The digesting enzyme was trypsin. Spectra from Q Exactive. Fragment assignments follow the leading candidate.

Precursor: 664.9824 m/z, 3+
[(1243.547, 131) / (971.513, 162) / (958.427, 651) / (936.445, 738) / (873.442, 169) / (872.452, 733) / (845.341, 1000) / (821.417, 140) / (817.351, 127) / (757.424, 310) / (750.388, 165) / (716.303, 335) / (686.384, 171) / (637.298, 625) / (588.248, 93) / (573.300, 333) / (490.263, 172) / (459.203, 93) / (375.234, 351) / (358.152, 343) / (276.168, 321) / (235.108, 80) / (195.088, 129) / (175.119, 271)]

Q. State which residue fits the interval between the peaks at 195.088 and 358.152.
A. Measured gap 163.064 versus residue mass 163.063: a match to tyrosine (Y).

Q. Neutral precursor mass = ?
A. The calculation (m/z − 1.00728) × 3 returns 1991.925 Da.

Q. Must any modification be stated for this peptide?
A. Yes. To be listed: oxidation on M14.

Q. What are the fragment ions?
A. y1 (175.12), b2 (195.09), y2 (276.17), b3 (358.15), y3 (375.23), b4 (459.20), y4 (490.26), y5-CH4SO (573.30), b5 (588.25), y5 (637.30), y6-CH4SO (686.38), b7 (716.30), y6 (750.39), y7-CH4SO (757.42), a8 (817.35), y7 (821.42), b8 (845.34), y8-CH4SO (872.45), y8 (936.45), b9 (958.43), y9-CH4SO (971.51), b12 (1243.55)

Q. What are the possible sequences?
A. GHYTEGAELVDAIM[Oxidation]DVTR (99%)

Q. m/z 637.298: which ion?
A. m/z 637.298 is labelled y5, which refers to the last 5 residues (MDVTR), charge 1+.

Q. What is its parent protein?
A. Tubulin beta chain (TUB3, B8BRR6, Thalassiosira pseudonana), residues 105 to 122.

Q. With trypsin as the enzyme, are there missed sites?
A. There are none.